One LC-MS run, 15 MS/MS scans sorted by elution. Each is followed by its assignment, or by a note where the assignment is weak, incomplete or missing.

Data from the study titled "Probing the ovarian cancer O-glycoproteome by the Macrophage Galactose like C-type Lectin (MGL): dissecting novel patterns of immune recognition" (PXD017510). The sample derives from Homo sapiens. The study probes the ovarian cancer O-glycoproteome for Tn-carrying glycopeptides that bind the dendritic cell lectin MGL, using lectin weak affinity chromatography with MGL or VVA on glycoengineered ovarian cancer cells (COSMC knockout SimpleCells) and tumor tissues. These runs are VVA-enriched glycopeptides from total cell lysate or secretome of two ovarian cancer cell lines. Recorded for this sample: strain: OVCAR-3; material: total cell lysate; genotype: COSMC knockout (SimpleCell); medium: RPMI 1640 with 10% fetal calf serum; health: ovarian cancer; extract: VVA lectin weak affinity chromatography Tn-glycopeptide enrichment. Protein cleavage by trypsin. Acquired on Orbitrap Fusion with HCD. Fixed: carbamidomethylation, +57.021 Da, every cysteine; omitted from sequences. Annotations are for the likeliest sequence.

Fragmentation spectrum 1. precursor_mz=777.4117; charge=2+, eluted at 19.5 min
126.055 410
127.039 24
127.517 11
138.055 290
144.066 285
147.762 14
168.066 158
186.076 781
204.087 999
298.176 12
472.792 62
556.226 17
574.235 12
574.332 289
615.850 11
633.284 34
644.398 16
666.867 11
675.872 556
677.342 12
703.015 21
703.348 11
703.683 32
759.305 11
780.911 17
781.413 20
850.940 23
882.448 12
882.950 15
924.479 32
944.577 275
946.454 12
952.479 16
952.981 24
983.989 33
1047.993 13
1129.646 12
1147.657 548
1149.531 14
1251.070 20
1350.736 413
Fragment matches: nothing assigned
Leading candidate: unidentified

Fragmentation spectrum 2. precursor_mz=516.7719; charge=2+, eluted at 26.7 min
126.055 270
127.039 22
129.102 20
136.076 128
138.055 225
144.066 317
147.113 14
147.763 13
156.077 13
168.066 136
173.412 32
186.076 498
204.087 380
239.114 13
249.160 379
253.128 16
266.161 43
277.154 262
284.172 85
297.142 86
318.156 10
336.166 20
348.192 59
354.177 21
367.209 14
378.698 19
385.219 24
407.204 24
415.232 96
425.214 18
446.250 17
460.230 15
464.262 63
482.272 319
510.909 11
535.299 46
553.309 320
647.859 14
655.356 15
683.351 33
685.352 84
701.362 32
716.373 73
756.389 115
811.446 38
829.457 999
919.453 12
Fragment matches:
| m/z | ion |
|---|---|
| 129.102 | y1-H2O |
| 136.076 | Imm-Y |
| 138.055 | HexNAc fragment oxonium |
| 144.066 | HexNAc fragment oxonium |
| 147.113 | y1 |
| 168.066 | HexNAc-2H2O oxonium |
| 186.076 | HexNAc-H2O oxonium |
| 204.087 | HexNAc oxonium |
| 239.114 | internal TH |
| 249.160 | a2 |
| 266.161 | y2-H2O |
| 277.154 | b2 |
| 284.172 | y2 |
| 318.156 | internal PTH-H2O |
| 336.166 | internal PTH |
| 348.192 | b3 |
| 367.209 | y3-H2O |
| 385.219 | y3 |
| 407.204 | internal APTH |
| 415.232 | Y0(2+) |
| 464.262 | y4-H2O |
| 482.272 | y4 |
| 535.299 | y5-H2O |
| 553.309 | y5 |
| 655.356 | a6 |
| 683.351 | b6 |
| 716.373 | y6 |
| 829.457 | Y0 |
Leading candidate: LYAPT(O-HexNAc1)HK, probable, 90%
PTMs: O-linked sugar of composition HexNAc1 on T5; Protein's organism: Homo sapiens

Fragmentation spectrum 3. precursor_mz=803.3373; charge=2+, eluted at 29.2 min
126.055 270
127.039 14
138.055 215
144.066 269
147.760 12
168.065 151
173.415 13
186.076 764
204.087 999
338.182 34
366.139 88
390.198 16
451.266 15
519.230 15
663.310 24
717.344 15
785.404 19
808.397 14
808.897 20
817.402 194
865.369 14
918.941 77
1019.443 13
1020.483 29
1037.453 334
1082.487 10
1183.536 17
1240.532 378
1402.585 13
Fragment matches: nothing assigned
Leading candidate: not identified

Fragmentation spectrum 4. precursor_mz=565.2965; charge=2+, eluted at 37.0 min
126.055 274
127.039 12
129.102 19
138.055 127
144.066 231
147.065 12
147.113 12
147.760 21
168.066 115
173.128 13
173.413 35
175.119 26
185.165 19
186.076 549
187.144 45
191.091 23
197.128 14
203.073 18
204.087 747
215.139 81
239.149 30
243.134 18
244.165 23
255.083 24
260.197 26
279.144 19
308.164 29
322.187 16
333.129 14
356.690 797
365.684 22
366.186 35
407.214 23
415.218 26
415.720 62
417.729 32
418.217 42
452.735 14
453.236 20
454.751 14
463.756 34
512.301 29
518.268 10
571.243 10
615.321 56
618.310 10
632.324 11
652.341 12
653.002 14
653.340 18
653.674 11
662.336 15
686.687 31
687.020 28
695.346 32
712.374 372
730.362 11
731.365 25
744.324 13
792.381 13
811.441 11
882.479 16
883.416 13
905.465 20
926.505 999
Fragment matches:
| m/z | ion |
|---|---|
| 138.055 | HexNAc fragment oxonium |
| 144.066 | HexNAc fragment oxonium |
| 168.066 | HexNAc-2H2O oxonium |
| 175.119 | y1 |
| 186.076 | HexNAc-H2O oxonium |
| 187.144 | a2 |
| 197.128 | b2-H2O |
| 204.087 | HexNAc oxonium |
| 215.139 | b2 |
| 308.164 | y5(2+) |
| 356.690 | y6(2+) |
| 407.214 | y7(2+) |
| 463.756 | Y0(2+) |
| 518.268 | y4 |
| 615.321 | y5 |
| 695.346 | y6-NH3 |
| 712.374 | y6 |
| 926.505 | Y0 |
Leading candidate: ITPPSQQR plus O-linked sugar of composition HexNAc1 (+203.079 Da), site not determined, probable, 90%

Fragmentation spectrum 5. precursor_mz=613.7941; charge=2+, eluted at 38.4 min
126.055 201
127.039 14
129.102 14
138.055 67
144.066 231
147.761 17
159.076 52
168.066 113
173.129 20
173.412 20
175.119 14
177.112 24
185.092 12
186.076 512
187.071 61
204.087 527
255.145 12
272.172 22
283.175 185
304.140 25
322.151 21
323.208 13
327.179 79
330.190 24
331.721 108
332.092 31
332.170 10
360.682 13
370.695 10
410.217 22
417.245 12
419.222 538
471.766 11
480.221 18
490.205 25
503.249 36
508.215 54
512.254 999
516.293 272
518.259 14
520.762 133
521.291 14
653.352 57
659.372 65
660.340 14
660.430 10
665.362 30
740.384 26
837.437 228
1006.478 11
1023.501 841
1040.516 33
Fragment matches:
| m/z | ion |
|---|---|
| 138.055 | HexNAc fragment oxonium |
| 144.066 | HexNAc fragment oxonium |
| 159.076 | a2 |
| 168.066 | HexNAc-2H2O oxonium |
| 175.119 | y1 |
| 185.092 | internal PS |
| 186.076 | HexNAc-H2O oxonium |
| 187.071 | b2 |
| 204.087 | HexNAc oxonium |
| 255.145 | y2-NH3 |
| 272.172 | y2 |
| 304.140 | internal PSH-H2O |
| 322.151 | internal PSH |
| 327.179 | y5(2+) |
| 370.695 | y6(2+) |
| 410.217 | y7-H2O(2+) |
| 419.222 | y7(2+) |
| 480.221 | a5 |
| 490.205 | b5-H2O |
| 508.215 | b5 |
| 512.254 | Y0(2+) |
| 516.293 | y4 |
| 653.352 | y5 |
| 740.384 | y6 |
| 837.437 | y7 |
| 1023.501 | Y0 |
Leading candidate: GEPS(O-HexNAc1)HPFPR, probable, 90%
PTMs: O-linked sugar of composition HexNAc1 on S4; Protein's organism: Homo sapiens

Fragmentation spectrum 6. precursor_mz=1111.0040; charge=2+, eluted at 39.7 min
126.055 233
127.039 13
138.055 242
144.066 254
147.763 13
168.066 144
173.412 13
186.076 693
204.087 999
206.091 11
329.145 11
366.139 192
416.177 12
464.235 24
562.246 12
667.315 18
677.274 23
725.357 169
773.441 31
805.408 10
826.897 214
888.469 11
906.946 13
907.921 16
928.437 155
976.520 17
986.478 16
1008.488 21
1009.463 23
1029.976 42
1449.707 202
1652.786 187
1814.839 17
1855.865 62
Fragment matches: nothing assigned
Leading candidate: unassigned

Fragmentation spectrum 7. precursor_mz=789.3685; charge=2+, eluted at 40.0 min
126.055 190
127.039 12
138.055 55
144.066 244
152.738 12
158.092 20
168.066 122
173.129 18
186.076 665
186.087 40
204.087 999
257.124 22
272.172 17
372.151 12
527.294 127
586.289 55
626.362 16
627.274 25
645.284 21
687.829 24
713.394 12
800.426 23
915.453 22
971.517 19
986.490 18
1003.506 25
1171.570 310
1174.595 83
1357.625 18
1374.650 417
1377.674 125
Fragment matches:
| m/z | ion |
|---|---|
| 138.055 | HexNAc fragment oxonium |
| 144.066 | HexNAc fragment oxonium |
| 158.092 | a2 |
| 168.066 | HexNAc-2H2O oxonium |
| 186.076 | HexNAc-H2O oxonium |
| 186.087 | b2 |
| 204.087 | HexNAc oxonium |
| 257.124 | b3 |
| 272.172 | y2 |
| 372.151 | b4 |
| 527.294 | y5 |
| 586.289 | Y0(2+) |
| 626.362 | y6 |
| 627.274 | b7-H2O |
| 645.284 | b7 |
| 687.829 | Y1(2+) |
| 713.394 | y7 |
| 800.426 | y8 |
| 915.453 | y9 |
| 986.490 | y10 |
| 1171.570 | Y0 |
| 1374.650 | Y1 |
Leading candidate: NAADSSVPSAPR with O-linked sugar of composition HexNAc2 (+406.159 Da); the site is not settled, probable, 90%

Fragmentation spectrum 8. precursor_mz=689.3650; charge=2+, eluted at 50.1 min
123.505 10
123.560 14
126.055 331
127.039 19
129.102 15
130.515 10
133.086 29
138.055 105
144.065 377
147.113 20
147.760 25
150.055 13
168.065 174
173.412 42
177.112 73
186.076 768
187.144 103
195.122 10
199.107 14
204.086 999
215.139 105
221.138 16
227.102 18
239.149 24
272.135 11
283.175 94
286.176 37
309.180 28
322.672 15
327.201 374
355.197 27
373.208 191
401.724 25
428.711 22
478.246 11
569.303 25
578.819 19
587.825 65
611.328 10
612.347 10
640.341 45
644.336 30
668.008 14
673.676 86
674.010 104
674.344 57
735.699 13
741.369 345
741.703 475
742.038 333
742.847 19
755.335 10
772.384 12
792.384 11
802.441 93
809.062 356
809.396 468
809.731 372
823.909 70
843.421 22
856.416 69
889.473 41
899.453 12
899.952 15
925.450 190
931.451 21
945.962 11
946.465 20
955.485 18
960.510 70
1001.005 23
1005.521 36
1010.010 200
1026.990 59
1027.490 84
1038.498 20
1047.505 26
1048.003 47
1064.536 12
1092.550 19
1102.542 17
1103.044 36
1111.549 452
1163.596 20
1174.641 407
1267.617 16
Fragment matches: nothing assigned
Leading candidate: no peptide assigned

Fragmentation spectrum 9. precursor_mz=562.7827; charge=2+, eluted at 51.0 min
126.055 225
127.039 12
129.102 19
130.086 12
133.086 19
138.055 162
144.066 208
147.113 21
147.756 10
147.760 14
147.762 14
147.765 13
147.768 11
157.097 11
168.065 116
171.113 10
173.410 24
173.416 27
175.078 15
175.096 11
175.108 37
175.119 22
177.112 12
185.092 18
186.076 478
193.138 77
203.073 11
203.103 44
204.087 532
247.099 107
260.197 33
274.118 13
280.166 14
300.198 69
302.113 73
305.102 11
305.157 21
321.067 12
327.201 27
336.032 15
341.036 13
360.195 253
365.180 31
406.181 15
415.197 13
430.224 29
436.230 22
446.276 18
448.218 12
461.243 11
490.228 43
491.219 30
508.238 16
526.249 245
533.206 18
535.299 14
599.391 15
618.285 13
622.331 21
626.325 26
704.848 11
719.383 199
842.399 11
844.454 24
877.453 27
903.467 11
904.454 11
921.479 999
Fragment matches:
| m/z | ion |
|---|---|
| 138.055 | HexNAc fragment oxonium |
| 144.066 | HexNAc fragment oxonium |
| 168.065 | HexNAc-2H2O oxonium |
| 175.108 | a2 |
| 175.119 | y1 |
| 185.092 | b2-H2O |
| 186.076 | HexNAc-H2O oxonium |
| 203.103 | b2 |
| 204.087 | HexNAc oxonium |
| 360.195 | y6(2+) |
| 436.230 | y3 |
| 448.218 | internal SVFN |
| 461.243 | Y0(2+) |
| 535.299 | y4 |
| 622.331 | y5 |
| 719.383 | y6 |
| 921.479 | Y0 |
Leading candidate: TTPSVFNR, carrying O-linked sugar of composition HexNAc1 (+203.079 Da) at an undetermined site, probable, 90%

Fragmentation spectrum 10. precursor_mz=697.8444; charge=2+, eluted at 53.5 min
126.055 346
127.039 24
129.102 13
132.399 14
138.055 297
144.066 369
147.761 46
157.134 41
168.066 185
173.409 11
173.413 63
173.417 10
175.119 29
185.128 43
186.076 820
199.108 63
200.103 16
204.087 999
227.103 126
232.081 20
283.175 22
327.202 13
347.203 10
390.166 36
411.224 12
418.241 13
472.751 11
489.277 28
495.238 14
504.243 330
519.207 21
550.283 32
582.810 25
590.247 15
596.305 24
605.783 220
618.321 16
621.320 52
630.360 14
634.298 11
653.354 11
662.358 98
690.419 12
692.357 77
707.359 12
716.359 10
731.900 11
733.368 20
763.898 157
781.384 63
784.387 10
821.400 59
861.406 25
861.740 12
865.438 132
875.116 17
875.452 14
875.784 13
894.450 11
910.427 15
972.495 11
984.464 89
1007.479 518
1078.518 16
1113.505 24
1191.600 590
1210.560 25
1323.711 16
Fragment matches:
| m/z | ion |
|---|---|
| 138.055 | HexNAc fragment oxonium |
| 144.066 | HexNAc fragment oxonium |
| 157.134 | a2 |
| 168.066 | HexNAc-2H2O oxonium |
| 175.119 | y1 |
| 185.128 | b2 |
| 186.076 | HexNAc-H2O oxonium |
| 199.108 | internal PE-CO |
| 204.087 | HexNAc oxonium |
| 227.103 | internal PE |
| 347.203 | y3 |
| 390.166 | internal PEY |
| 411.224 | b4 |
| 418.241 | y4 |
| 489.277 | y5 |
| 495.238 | y9-H2O(2+) |
| 504.243 | y9(2+) |
| 519.207 | internal PEYE |
| 590.247 | internal PEYEA |
| 596.305 | Y0(2+) |
| 618.321 | y6 |
| 781.384 | y7 |
| 910.427 | y8 |
| 1007.479 | y9 |
| 1078.518 | y10 |
| 1191.600 | Y0 |
Leading candidate: LAPEYEAAAT(O-HexNAc1)R, probable, 90%
PTMs: O-linked sugar of composition HexNAc1 on T10; Protein's organism: Homo sapiens

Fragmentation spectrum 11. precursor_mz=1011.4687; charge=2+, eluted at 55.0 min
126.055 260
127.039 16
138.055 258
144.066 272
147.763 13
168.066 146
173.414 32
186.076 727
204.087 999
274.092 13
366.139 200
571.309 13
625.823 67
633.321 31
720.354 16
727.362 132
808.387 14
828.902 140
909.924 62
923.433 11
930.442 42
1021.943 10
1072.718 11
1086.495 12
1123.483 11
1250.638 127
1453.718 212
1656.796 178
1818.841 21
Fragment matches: nothing assigned
Leading candidate: not identified

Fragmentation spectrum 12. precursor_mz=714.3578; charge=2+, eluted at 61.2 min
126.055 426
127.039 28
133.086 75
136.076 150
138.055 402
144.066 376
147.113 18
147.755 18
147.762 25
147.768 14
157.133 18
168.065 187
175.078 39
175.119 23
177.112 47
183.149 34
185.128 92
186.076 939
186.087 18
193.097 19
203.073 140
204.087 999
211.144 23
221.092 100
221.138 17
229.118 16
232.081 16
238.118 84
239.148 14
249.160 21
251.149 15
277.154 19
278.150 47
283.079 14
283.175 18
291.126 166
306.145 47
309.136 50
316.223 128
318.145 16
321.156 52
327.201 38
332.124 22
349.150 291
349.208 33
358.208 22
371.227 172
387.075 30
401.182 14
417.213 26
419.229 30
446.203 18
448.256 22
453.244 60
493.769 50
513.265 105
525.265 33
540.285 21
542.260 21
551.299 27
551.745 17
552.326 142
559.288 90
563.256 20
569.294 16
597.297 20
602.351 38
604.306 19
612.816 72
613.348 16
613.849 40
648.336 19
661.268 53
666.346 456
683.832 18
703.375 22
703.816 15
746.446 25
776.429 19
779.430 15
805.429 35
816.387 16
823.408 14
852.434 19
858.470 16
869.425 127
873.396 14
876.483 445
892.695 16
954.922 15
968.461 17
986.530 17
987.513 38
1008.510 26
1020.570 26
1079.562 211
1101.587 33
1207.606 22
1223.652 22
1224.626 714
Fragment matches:
| m/z | ion |
|---|---|
| 136.076 | Imm-Y |
| 138.055 | HexNAc fragment oxonium |
| 144.066 | HexNAc fragment oxonium |
| 147.113 | y1 |
| 168.065 | HexNAc-2H2O oxonium |
| 183.149 | internal PL-CO |
| 186.076 | HexNAc-H2O oxonium |
| 186.087 | internal GQ |
| 193.097 | a2 |
| 204.087 | HexNAc oxonium |
| 211.144 | internal PL |
| 221.092 | b2 |
| 318.145 | internal PGY |
| 321.156 | a3 |
| 332.124 | b3-NH3 |
| 349.150 | b3 |
| 349.208 | y3 |
| 446.203 | b4 |
| 493.769 | y9-H2O(2+) |
| 542.260 | b5-NH3 |
| 559.288 | b5 |
| 569.294 | y5 |
| 612.816 | Y0(2+) |
| 648.336 | y6-H2O |
| 666.346 | y6 |
| 779.430 | y7 |
| 858.470 | y8-H2O |
| 876.483 | y8 |
| 986.530 | y9-H2O |
| 987.513 | y9-NH3 |
| 1224.626 | Y0 |
Leading candidate: YGQPLPGYTTK, carrying O-linked sugar of composition HexNAc1 (+203.079 Da) at an undetermined site, probable, 90%

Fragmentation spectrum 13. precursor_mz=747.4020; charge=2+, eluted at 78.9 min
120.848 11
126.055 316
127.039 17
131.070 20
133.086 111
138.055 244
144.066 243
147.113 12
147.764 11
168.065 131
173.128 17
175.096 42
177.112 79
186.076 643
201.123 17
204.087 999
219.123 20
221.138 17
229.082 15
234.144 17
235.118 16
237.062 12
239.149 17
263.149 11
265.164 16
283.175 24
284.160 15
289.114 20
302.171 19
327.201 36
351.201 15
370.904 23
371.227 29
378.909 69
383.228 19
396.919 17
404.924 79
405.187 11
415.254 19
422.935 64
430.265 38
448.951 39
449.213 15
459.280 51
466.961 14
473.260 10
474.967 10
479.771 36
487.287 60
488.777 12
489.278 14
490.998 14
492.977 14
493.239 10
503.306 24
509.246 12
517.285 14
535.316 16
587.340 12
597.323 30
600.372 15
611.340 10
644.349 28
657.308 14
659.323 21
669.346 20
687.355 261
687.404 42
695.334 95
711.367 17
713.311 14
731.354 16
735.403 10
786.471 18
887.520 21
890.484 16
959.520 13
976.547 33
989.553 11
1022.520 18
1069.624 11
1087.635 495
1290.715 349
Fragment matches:
| m/z | ion |
|---|---|
| 138.055 | HexNAc fragment oxonium |
| 144.066 | HexNAc fragment oxonium |
| 147.113 | y1 |
| 168.065 | HexNAc-2H2O oxonium |
| 173.128 | a2 |
| 186.076 | HexNAc-H2O oxonium |
| 201.123 | b2 |
| 204.087 | HexNAc oxonium |
| 234.144 | y2 |
| 284.160 | b3-H2O |
| 302.171 | b3 |
| 383.228 | b4-H2O |
| 430.265 | y4 |
| 487.287 | y5 |
| 600.372 | y6 |
| 687.404 | y7 |
| 786.471 | y8 |
| 887.520 | y9 |
| 1087.635 | Y0 |
| 1290.715 | Y1 |
Leading candidate: SLTVSLGPVSK and O-linked sugar of composition HexNAc2 (+406.159 Da), position not fixed by the fragments, probable, 90%

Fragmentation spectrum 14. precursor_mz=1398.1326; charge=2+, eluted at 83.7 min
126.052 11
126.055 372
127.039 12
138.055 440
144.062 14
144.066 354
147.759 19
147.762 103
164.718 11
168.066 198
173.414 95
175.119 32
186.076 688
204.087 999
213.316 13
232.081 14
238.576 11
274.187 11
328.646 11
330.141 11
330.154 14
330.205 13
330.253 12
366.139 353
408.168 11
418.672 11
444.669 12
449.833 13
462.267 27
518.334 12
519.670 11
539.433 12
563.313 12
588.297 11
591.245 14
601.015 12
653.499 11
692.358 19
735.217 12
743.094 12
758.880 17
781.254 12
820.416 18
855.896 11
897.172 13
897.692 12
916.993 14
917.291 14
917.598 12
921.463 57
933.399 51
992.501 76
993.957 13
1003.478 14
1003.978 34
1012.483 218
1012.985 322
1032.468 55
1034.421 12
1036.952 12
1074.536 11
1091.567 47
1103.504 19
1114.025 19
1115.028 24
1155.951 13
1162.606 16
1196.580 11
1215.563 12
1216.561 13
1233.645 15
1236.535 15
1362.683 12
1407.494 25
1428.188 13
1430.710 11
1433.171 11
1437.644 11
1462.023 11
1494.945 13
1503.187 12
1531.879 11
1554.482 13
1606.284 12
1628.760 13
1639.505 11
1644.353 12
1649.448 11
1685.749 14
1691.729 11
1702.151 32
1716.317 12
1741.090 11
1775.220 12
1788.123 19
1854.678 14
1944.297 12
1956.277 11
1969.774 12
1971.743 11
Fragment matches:
| m/z | ion |
|---|---|
| 138.055 | HexNAc fragment oxonium |
| 144.066 | HexNAc fragment oxonium |
| 168.066 | HexNAc-2H2O oxonium |
| 175.119 | y1 |
| 186.076 | HexNAc-H2O oxonium |
| 204.087 | HexNAc oxonium |
| 274.187 | y2 |
| 366.139 | HexHexNAc oxonium |
| 462.267 | y4 |
| 563.313 | y5 |
| 591.245 | b5 |
| 692.358 | y6 |
| 820.416 | y7 |
| 921.463 | y8 |
| 933.399 | b9 |
| 992.501 | y9 |
| 1012.483 | Y0(2+) |
| 1012.985 | Y0(2+) isotope |
| 1032.468 | b10 |
| 1074.536 | y10-NH3 |
| 1091.567 | y10 |
| 1103.504 | b11 |
| 1114.025 | Y1(2+) |
| 1162.606 | y11 |
| 1233.645 | y12 |
| 1362.683 | y13 |
Leading candidate: SCLTEAEAAVATQETSTVR plus O-linked sugar of composition HexNAc3Hex1 (+771.291 Da), site not determined, probable, 90%

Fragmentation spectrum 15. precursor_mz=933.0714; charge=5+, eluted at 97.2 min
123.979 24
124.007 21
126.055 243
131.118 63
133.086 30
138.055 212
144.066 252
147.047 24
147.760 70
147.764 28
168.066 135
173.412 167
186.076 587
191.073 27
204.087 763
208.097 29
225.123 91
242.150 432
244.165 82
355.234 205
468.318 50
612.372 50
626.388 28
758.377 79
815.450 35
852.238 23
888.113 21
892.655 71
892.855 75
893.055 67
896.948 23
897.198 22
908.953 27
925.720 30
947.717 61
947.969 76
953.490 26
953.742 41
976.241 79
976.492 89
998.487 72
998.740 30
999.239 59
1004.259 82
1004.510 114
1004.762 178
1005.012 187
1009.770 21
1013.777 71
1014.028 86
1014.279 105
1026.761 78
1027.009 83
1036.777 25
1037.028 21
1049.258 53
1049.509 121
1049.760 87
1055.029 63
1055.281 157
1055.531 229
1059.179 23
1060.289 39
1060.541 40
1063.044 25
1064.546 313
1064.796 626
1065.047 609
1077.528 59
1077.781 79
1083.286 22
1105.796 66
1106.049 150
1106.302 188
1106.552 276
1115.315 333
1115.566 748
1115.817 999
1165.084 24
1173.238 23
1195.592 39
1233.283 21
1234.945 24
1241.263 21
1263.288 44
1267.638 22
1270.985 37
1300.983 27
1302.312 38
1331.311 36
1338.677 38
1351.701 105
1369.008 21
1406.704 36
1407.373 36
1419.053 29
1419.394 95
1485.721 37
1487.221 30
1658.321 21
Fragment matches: nothing assigned
Leading candidate: not identified